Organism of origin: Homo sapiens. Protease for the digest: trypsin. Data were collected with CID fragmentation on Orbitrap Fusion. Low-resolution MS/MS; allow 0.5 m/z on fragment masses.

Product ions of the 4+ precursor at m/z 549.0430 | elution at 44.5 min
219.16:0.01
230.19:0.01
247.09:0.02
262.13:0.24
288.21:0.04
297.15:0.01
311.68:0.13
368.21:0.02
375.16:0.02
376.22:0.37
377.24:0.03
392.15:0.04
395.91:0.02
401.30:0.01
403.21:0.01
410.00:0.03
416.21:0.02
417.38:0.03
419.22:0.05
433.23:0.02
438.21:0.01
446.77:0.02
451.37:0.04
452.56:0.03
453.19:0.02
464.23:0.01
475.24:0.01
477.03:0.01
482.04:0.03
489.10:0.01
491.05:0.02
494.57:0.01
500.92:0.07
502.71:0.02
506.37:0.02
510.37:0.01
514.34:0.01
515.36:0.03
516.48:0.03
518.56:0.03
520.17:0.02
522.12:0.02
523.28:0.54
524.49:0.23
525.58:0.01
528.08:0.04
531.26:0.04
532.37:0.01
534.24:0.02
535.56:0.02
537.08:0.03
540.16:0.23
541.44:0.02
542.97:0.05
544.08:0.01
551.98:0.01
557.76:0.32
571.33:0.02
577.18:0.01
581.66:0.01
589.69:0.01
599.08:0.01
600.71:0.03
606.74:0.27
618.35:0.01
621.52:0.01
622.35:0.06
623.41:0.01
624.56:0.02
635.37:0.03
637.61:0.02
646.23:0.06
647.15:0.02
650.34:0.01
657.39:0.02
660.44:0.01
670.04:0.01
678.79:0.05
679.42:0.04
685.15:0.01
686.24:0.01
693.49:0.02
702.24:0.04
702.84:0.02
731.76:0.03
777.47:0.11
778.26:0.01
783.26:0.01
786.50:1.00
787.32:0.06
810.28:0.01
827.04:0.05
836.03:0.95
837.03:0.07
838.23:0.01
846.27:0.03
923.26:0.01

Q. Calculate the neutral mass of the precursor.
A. That works out to 2192.143 Da: (m/z − 1.00728) × 4.

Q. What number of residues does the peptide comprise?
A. It contains 18 residues.

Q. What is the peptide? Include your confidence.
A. {"EGHPVTSEPSRPEPAVFK(tmt)": "99%"}

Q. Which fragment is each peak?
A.
- y(2)++, 262.13
- y(1)+, 376.22
- y(1)+ isotope, 377.24
- y(2)+, 523.28
- b(16)+++, 557.76
- b(17)+++, 606.74
- y(3)+, 622.35
- y(3)+ isotope, 623.41
- b(13)++, 702.24
- b(15)-H2O++, 777.47
- b(15)++, 786.50
- b(16)++, 836.03